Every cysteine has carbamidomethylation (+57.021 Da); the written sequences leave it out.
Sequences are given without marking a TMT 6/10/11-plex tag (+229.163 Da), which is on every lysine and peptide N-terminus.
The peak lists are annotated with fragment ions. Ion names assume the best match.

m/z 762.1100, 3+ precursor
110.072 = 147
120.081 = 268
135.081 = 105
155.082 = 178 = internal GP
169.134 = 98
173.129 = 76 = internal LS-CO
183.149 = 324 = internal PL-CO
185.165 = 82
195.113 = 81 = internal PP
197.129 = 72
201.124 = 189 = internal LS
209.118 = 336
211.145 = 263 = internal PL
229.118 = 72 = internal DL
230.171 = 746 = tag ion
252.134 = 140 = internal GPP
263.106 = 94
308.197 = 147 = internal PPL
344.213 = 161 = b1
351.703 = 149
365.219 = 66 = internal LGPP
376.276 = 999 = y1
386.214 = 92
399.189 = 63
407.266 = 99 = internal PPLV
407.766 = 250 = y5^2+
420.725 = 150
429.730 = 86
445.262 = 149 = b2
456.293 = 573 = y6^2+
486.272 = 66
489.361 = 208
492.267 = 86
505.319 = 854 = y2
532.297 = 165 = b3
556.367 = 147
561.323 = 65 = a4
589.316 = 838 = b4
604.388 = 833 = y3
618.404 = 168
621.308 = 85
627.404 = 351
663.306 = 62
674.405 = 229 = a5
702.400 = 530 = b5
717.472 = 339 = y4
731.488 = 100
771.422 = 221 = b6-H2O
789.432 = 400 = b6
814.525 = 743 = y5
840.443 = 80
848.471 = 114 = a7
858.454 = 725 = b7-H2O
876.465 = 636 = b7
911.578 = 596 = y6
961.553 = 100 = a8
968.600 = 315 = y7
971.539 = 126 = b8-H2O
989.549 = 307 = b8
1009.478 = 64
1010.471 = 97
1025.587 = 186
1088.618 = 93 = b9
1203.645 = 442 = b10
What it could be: {"NTSGLSSLVDLGPPLVEK": "confident"}
Mods: only the fixed ones; Chemical formula: C96[13C]8H176N22[15N]2O32; Calculated monoisotopic mass: 2283.3092 Da; Explained intensity: 79%

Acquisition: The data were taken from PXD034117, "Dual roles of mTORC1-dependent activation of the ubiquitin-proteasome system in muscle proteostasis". This one is from Mus musculus. Experimental condition: material: skeletal muscle. Protease for the digest: trypsin. These spectra were measured on Q Exactive HF.